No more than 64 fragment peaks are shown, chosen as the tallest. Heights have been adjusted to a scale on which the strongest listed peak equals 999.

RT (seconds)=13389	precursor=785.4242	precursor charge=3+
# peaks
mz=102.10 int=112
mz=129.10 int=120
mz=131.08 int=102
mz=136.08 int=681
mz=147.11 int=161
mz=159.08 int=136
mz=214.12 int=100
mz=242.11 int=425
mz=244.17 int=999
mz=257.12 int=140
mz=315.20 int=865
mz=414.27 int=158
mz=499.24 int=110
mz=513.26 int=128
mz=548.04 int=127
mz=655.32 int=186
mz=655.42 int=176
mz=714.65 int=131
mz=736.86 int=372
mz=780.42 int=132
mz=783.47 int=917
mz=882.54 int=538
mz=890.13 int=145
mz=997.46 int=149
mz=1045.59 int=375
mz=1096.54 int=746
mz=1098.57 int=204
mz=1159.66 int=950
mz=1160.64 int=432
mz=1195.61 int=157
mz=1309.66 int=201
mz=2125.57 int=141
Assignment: ASTASQLHSNVVNYVQQIVAPK (near certain, 99%)
Molecular formula: C103H168N30O33 | Calculated mass: 2353.2390 Da | Bond coverage: 12 of 21 | Neutral mass: 2353.251 Da | Order not fixed by the main ion series: A1-S2, T3-N10, Q17-I18
Peak assignments: y1-H2O = 129.10; a2 = 131.08; immonium Y = 136.08; y1 = 147.11; b2 = 159.08; internal NV = 214.12; b3-H2O = 242.11; y2 = 244.17; internal QQ = 257.12; y3 = 315.20; y4 = 414.27; b10++ = 499.24; b13++ = 655.32; y6 = 655.42; b14++ = 736.86; y7 = 783.47; y8 = 882.54; b10 = 997.46; y9 = 1045.59; b11 = 1096.54; y20++ = 1098.57; y10 = 1159.66; b12 = 1195.61; b13 = 1309.66

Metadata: Sample from Homo sapiens. Experimental condition: fraction: 09. Fragmentation = HCD.